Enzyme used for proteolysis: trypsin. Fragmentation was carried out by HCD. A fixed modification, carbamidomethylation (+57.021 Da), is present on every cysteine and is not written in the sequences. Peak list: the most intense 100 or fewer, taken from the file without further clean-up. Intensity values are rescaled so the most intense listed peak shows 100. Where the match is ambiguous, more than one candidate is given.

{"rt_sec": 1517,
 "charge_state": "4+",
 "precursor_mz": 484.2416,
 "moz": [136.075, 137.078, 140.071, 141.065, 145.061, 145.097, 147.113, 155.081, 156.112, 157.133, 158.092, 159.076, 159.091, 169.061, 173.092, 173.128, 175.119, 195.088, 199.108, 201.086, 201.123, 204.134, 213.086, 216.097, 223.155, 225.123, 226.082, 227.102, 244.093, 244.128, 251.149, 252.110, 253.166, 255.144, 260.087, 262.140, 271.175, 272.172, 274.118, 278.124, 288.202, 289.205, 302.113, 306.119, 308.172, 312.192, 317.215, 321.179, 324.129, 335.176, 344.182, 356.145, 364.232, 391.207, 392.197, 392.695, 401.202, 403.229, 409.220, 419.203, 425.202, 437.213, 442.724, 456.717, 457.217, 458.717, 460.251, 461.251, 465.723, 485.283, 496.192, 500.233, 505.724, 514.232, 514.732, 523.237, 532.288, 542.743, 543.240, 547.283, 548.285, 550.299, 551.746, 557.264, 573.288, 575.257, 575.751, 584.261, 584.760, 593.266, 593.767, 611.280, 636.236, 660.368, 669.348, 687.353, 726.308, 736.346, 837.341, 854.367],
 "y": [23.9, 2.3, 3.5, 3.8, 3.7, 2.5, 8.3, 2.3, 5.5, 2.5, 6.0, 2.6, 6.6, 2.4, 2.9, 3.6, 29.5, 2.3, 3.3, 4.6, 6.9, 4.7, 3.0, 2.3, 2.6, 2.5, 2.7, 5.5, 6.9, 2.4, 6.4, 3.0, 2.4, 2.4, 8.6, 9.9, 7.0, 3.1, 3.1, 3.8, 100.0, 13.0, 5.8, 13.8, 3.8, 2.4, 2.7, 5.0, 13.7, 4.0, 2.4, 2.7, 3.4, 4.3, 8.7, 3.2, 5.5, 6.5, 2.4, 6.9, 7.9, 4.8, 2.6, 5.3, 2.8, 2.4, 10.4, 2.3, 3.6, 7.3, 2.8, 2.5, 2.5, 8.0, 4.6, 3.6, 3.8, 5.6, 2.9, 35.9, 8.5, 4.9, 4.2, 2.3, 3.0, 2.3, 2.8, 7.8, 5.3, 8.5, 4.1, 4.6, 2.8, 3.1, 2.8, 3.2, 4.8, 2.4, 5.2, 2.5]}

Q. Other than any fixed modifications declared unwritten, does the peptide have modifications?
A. No, none to report.

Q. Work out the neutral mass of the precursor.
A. Subtract 1.00728 from the m/z and multiply the result by 4: 1932.937 Da.

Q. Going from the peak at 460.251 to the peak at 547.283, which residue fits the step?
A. The gap is 87.032, which matches serine (S), residue mass 87.032.

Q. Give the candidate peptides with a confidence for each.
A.
- EGHLLHNEDGTAISGDIR - 0.99

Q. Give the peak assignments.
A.
* 145.061 = internal-SG
* 145.097 = internal-TA-28
* 155.081 = internal-TA-18
* 158.092 = y1-17
* 159.076 = a2
* 169.061 = b2-18
* 173.092 = internal-TA
* 173.128 = internal-IS-28
* 175.119 = y1
* 195.088 = internal-GH
* 201.123 = internal-IS
* 216.097 = internal-NE-28
* 223.155 = internal-HL-28
* 226.082 = internal-NE-18
* 244.093 = internal-NE
* 251.149 = internal-HL
* 252.110 = internal-HN
* 260.087 = internal-SGD
* 271.175 = y2-17
* 288.202 = y2
* 289.205 = y2 M+1
* 306.119 = b3-18
* 308.172 = internal-GHL
* 324.129 = b3
* 335.176 = b6-18(2+)
* 344.182 = b6(2+)
* 364.232 = internal-HLL
* 392.197 = b7-18(2+)
* 392.695 = b7-18(2+) M+1
* 401.202 = b7(2+)
* 403.229 = y3
* 409.220 = a4
* 419.203 = b4-18
* 437.213 = b4
* 456.717 = b8-18(2+)
* 457.217 = b8-18(2+) M+1
* 460.251 = y4
* 461.251 = y4 M+1
* 465.723 = b8(2+)
* 514.232 = b9-18(2+)
* 514.732 = b9-18(2+) M+1
* 523.237 = b9(2+)
* 532.288 = b5-18
* 542.743 = b10-18(2+)
* 543.240 = b10-18(2+) M+1
* 547.283 = y5
* 548.285 = y5 M+1
* 550.299 = b5
* 551.746 = b10(2+)
* 593.266 = b11-18(2+)
* 593.767 = b11-18(2+) M+1
* 660.368 = y6
* 669.348 = b6-18
* 687.353 = b6

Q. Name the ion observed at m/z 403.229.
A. m/z 403.229, ion y3, the last 3 residues (DIR), charge 1+.

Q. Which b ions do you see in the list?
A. b3, b4, b5, b6, b7, b8, b9 and b10.

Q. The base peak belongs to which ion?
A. The peak at m/z 288.202 is assigned to y2, which represents the last 2 residues (IR), charge 1+.